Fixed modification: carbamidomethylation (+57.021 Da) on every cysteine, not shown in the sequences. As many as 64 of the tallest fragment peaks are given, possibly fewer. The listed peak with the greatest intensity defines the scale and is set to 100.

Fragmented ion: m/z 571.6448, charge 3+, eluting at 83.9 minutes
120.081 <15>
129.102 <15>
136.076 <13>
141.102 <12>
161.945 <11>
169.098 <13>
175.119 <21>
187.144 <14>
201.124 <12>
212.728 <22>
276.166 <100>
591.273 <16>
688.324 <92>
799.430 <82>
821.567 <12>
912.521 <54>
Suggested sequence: LRVDLSDLLPAEDTR (90%)
Modifications: none | Formula: C73H125N21O26 | Theoretical neutral mass: 1711.9105 Da | Share of listed intensity explained: 80% | Bond coverage: 6 of 14 | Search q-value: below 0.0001 | Observed mass: 1711.913 Da | Order not shown by the fragments: L1-D7, A11-D13
Identified fragments: PA-CO internal at 141.102; PA internal at 169.098; y1 at 175.119; LS internal at 201.124; y2 at 276.166; y5 at 591.273; y6 at 688.324; b7 at 799.430; b8 at 912.521

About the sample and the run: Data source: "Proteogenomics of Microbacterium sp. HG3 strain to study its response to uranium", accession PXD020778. The specimen is from Microbacterium sp. The sample: strain: HG3. Peptides were generated by digestion with trypsin. Measured on Q Exactive HF.